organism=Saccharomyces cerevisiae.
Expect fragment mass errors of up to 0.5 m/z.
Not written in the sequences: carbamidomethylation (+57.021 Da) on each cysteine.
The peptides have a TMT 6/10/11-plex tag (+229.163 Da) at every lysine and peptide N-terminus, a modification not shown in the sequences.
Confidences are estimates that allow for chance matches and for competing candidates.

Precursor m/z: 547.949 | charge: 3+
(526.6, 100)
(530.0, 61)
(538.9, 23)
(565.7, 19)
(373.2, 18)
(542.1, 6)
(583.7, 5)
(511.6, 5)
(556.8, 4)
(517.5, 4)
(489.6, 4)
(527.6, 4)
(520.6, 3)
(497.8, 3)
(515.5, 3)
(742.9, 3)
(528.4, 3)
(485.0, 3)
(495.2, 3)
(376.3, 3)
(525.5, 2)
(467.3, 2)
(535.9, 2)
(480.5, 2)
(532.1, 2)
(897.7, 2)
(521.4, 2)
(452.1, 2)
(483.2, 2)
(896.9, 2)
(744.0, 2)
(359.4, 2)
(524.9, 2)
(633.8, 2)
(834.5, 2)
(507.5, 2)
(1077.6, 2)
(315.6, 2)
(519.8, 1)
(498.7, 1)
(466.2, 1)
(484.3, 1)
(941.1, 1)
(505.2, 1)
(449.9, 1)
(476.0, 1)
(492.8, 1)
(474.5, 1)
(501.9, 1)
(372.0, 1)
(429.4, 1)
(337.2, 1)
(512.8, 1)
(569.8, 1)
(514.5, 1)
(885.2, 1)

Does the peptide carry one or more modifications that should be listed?
Yes - oxidation on M5.

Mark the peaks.
b4²⁺ (373.2); y1 (376.3); y2 (489.6); b2 (515.5); b6²⁺ (526.6); y5 (897.7)

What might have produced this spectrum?
ERDDM[Oxidation]CTLK, 98%

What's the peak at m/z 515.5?
It is b2 at m/z 515.5: the first 2 residues (ER), charge 1+.

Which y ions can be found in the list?
y1, y2 and y5.